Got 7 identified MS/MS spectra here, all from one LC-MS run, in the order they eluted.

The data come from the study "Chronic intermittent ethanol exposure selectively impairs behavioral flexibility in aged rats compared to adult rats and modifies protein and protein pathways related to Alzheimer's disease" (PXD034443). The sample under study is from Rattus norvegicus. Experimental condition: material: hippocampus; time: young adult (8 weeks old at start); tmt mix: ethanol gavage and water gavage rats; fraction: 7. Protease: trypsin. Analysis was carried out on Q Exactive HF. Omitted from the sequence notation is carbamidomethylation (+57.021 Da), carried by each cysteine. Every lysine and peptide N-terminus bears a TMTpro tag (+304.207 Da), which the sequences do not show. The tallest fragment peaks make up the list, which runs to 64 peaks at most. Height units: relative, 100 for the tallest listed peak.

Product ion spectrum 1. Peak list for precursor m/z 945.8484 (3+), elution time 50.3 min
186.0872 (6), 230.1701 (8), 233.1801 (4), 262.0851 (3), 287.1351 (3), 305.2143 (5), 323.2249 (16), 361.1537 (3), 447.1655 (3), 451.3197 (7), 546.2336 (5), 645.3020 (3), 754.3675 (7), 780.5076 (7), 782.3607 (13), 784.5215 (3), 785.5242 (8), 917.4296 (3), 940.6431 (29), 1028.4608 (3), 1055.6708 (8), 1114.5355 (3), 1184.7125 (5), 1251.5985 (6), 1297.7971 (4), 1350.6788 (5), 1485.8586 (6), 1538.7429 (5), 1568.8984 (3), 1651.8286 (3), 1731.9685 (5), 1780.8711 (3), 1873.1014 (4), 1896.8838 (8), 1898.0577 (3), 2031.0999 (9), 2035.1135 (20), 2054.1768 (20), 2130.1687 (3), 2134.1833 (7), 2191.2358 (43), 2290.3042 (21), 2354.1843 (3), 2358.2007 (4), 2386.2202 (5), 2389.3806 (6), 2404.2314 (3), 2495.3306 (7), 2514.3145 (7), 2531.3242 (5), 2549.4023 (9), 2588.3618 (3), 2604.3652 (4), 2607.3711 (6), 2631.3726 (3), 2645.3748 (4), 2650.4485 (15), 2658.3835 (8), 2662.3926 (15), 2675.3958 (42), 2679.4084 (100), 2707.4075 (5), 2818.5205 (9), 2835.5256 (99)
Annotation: 451.32 y1 +K, 940.64 y3 +GK, 1055.67 y4 +D, 1184.71 y5 +E, 1297.80 y6 +L, 1485.86 y8 +GM, 1350.68 b9, 1538.74 b11 +GM, 1651.83 b12 +L, 1780.87 b13 +E, 1568.90 y9-H2O, 1731.97 y10-H2O, 2835.53 p, 305.21 whole tag
Peptide: GQTCVVHYTGMLEDGKK
Confidence: 90%
Intensity explained: 27%
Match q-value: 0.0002
From protein: Peptidyl-prolyl cis-trans isomerase FKBP1A (Fkbp1a, Q62658)
Location: 20-36
Taxon: Rattus norvegicus

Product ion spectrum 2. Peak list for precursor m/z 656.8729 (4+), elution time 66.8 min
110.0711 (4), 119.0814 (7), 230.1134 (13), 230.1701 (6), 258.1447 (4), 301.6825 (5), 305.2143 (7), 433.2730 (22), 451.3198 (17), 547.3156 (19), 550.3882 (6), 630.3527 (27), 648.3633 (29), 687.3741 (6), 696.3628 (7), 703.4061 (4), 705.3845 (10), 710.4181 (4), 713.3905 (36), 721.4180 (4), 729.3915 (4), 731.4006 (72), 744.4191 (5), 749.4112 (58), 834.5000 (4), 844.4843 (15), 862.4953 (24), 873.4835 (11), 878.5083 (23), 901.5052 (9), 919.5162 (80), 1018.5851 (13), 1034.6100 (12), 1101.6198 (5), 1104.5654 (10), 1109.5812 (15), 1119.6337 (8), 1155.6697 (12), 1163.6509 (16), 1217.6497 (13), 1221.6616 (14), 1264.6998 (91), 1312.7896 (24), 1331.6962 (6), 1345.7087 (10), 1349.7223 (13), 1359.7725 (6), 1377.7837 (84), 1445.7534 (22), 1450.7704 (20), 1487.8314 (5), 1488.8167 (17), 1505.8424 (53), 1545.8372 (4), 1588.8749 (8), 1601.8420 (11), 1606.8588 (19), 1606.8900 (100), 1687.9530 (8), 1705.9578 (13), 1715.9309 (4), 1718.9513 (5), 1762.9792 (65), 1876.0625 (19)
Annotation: 451.32 y1 +K, 550.39 y2 +V, 710.42 y3 +C, 878.51 y5 +PA, 1034.61 y6 +R, 1163.65 y7 +E, 1264.70 y8 +T, 1377.78 y9 +L, 1505.84 y10 +Q, 1606.89 y11 +T, 1705.96 y12 +V, 1762.98 y13 +G, 1876.06 y14 +L, 731.40 y17+++ +NTT, 433.27 b1 +Q, 547.32 b2 +N, 648.36 b3 +T, 749.41 b4 +T, 862.50 b5 +L, 919.52 b6 +G, 1018.59 b7 +V, 1119.63 b8 +T, 1359.77 y9-H2O, 1487.83 y10-H2O, 1488.82 y10-NH3, 744.42 y10-H2O++, 1588.87 y11-H2O, 1687.95 y12-H2O, 873.48 y13-NH3++, 630.35 b3-H2O, 844.48 b5-H2O, 901.51 b6-H2O, 1101.62 b8-H2O, 721.42 a4, 834.50 a5, 230.11 internal TQ, 258.14 internal GVT, 305.21 whole tag
Peptide: QNTTLGVTQLTERPACVK
Confidence: 99%
Intensity explained: 77%
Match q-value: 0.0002

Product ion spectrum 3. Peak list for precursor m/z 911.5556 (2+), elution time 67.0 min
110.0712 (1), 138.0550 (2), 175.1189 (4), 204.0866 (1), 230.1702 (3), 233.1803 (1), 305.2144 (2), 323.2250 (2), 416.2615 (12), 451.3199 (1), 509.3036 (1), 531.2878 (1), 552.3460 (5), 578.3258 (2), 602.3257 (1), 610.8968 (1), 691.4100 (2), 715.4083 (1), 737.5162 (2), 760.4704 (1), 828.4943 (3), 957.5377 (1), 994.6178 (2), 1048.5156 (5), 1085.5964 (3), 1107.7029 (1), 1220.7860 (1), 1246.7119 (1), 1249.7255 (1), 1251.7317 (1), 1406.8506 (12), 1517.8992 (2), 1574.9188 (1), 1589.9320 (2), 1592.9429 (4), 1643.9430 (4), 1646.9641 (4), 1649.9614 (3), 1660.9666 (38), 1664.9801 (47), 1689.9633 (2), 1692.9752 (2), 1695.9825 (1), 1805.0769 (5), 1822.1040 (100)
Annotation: 175.12 y1 +R, 416.26 y3 +IQ, 531.29 y4 +D, 602.33 y5 +A, 715.41 y6 +L, 828.49 y7 +L, 957.54 y8 +E, 1085.60 y9 +Q, 737.52 b1 +K, 994.62 b3 +QE, 1107.70 b4 +L, 1220.79 b5 +L, 610.90 b5++, 1406.85 b7 +AD, 760.47 b8++ +I, 1822.10 p, 305.21 whole tag
Peptide: KQELLADIQR
Confidence: 99%
Intensity explained: 51%
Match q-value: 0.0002

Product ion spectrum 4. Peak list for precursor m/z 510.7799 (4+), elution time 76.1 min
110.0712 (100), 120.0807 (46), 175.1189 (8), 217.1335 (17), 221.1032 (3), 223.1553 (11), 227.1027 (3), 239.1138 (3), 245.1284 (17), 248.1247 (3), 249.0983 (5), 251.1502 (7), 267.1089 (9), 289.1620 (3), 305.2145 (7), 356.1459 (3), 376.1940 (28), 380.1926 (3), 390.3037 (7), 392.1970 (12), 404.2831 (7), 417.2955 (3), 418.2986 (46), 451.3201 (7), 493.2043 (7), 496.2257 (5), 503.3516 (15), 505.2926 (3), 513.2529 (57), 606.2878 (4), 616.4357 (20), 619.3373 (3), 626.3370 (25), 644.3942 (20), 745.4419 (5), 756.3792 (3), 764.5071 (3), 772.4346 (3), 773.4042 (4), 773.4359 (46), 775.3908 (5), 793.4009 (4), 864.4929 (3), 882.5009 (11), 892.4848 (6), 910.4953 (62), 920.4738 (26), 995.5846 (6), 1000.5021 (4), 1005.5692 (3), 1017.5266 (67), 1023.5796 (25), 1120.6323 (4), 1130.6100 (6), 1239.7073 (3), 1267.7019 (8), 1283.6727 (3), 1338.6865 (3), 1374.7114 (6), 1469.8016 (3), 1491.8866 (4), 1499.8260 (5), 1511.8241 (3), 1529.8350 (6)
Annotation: 175.12 y1 +R, 289.16 y2 +N, 376.19 y3 +S, 513.25 y4 +H, 626.34 y5 +L, 773.40 y6 +F, 920.47 y7 +F, 1017.53 y8 +P, 1130.61 y9 +I, 418.30 b1 +L, 644.39 b3 +PE, 773.44 b4 +E, 910.50 b5 +H, 1023.58 b6 +I, 1120.63 b7 +P, 1267.70 b8 +F, 496.23 y4-NH3, 248.12 y4-H2O++, 756.38 y6-NH3, 1000.50 y8-NH3, 892.48 b5-H2O, 1005.57 b6-H2O, 390.30 a1, 745.44 a4, 882.50 a5, 995.58 a6, 1239.71 a8, 217.13 internal PF-CO, 223.16 internal HI-CO, 227.10 internal PE, 239.11 internal EH-CO, 245.13 internal PF, 249.10 internal EH-H2O, 251.15 internal HI, 267.11 internal EH, 356.15 internal PEE, 380.19 internal EHI, 392.20 internal PFF, 493.20 internal PEEH, 606.29 internal PEEHI, 110.07 Imm-H, 120.08 Imm-F, 305.21 whole tag
Peptide: LPEEHIPFFLHSNR
Confidence: 99%
Intensity explained: 87%
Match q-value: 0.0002
From protein: EGF domain-specific O-linked N-acetylglucosamine transferase (Eogt, Q5NDL0)
Location: 42-55
Taxon: Rattus norvegicus

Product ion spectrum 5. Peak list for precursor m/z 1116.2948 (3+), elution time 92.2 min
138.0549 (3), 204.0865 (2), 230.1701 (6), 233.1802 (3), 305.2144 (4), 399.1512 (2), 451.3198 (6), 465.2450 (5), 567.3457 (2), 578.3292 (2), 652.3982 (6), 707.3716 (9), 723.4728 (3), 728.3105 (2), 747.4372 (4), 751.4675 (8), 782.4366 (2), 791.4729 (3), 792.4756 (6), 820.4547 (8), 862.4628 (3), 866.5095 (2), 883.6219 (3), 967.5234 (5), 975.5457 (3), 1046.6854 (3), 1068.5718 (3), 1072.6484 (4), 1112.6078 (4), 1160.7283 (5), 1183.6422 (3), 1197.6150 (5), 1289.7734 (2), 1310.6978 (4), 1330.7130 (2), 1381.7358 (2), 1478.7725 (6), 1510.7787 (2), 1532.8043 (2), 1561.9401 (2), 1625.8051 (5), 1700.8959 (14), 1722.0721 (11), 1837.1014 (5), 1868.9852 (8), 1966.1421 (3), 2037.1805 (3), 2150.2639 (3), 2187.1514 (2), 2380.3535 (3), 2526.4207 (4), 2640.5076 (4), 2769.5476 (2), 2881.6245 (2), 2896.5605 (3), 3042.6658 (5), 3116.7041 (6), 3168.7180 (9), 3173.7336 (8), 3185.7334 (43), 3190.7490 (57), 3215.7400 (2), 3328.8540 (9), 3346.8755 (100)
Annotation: 451.32 y1 +K, 883.62 y2 +K, 1046.69 y3 +Y, 1160.73 y4 +N, 1289.77 y5 +E, 1722.07 y6 +K, 1837.10 y7 +D, 1966.14 y8 +E, 2037.18 y9 +A, 2150.26 y10 +L, 2380.35 y12 +TE, 2640.51 y14 +LF, 2769.55 y15 +E, 465.25 b1 +C, 578.33 b2 +L, 707.37 b3 +E, 820.45 b4 +L, 967.52 b5 +F, 1068.57 b6 +T, 1197.62 b7 +E, 1310.70 b8 +L, 1381.74 b9 +A, 1510.78 b10 +E, 1625.81 b11 +D, 2187.15 b13 +KE, 2896.56 b16 +NYK, 3346.88 p, 305.21 whole tag
Peptide: CLELFTELAEDKENYKK
Confidence: 99%
Intensity explained: 46%
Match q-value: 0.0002

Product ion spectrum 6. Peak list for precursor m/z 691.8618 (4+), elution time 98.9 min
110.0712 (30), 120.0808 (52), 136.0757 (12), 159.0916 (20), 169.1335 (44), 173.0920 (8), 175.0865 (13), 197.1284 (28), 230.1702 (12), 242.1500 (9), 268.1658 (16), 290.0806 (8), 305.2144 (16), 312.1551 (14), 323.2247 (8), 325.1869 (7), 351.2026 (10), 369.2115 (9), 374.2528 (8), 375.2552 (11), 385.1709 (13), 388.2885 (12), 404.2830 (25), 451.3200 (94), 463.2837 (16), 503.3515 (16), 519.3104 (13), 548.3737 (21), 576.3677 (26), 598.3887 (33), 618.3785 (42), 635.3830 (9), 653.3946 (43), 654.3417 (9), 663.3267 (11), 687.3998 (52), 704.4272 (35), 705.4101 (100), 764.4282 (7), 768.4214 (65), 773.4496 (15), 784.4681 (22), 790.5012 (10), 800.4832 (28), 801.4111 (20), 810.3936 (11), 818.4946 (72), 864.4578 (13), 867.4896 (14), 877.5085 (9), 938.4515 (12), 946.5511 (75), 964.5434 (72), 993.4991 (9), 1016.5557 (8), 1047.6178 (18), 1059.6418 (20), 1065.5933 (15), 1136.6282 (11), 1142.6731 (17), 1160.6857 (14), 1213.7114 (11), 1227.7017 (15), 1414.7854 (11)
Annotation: 451.32 y1 +K, 598.39 y2 +F, 784.47 y3 +W, 463.28 b2 +GT, 576.37 b3 +L, 704.43 b4 +Q, 864.46 b5 +C, 993.50 b6 +E, 687.40 b4-NH3, 548.37 a3, 268.17 internal AVP, 385.17 internal PSAE, 120.08 Imm-F, 159.09 Imm-W, 305.21 whole tag
Peptide: GTLQCEASAVPSAEFQWFK
Confidence: 90%
Intensity explained: 29%
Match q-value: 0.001
From protein: Neurotrimin (Ntm, Q62718)
Location: 239-257
Taxon: Rattus norvegicus

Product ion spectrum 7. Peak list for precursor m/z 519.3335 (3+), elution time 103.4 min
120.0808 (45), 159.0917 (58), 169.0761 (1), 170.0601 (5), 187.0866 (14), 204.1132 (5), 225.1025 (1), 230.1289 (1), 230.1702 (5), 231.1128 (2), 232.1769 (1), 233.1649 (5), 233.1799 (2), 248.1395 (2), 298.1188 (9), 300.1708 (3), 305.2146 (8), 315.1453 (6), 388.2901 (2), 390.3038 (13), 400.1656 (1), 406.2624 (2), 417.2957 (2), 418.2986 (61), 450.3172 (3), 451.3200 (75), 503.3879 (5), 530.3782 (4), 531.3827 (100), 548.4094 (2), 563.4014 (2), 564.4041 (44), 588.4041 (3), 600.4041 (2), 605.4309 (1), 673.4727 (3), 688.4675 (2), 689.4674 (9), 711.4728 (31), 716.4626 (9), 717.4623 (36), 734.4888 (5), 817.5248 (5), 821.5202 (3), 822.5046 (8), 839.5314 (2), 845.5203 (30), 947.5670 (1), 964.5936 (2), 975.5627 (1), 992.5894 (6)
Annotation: 451.32 y1 +K, 564.40 y2 +I, 711.47 y3 +F, 839.53 y4 +Q, 418.30 b1 +I, 531.38 b2 +I, 717.46 b3 +W, 845.52 b4 +Q, 992.59 b5 +F, 821.52 y4-H2O, 822.50 y4-NH3, 975.56 b5-NH3, 390.30 a1, 503.39 a2, 689.47 a3, 817.52 a4, 964.59 a5, 300.17 internal IW, 315.15 internal WQ, 120.08 Imm-F, 159.09 Imm-W, 305.21 whole tag
Peptide: IIWQFIK
Confidence: 99%
Intensity explained: 85%
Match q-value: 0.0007